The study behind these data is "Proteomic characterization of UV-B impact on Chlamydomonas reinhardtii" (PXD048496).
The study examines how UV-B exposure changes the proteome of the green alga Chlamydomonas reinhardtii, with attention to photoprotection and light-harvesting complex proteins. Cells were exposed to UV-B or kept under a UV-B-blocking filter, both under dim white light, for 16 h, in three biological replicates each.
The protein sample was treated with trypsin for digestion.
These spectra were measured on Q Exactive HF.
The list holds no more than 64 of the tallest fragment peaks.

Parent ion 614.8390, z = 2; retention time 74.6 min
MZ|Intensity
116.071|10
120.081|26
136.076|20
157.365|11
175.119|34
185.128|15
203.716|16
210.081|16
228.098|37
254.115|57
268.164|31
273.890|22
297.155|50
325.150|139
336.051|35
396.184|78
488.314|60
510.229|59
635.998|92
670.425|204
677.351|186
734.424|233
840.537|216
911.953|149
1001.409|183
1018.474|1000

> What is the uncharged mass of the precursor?
1227.663 Da, the result of (m/z minus 1.00728) times 2.

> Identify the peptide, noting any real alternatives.
[Gln->pyro-Glu]-QAAAAVVM[Oxidation]TLVR
Estimated confidence: near certain

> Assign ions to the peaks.
y1 at 175.119, b3 at 254.115, a4 at 297.155, b4 at 325.150, b5 at 396.184, y4 at 488.314, y6-CH4SO at 670.425, y6 at 734.424

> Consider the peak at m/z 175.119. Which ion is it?
The ion at m/z 175.119 is y1, corresponding to the last residue (R), charge 1+.

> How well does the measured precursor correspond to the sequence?
The m/z should be 614.8395 in theory, so the error is -0.9 ppm.

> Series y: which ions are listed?
y1, y4 and y6.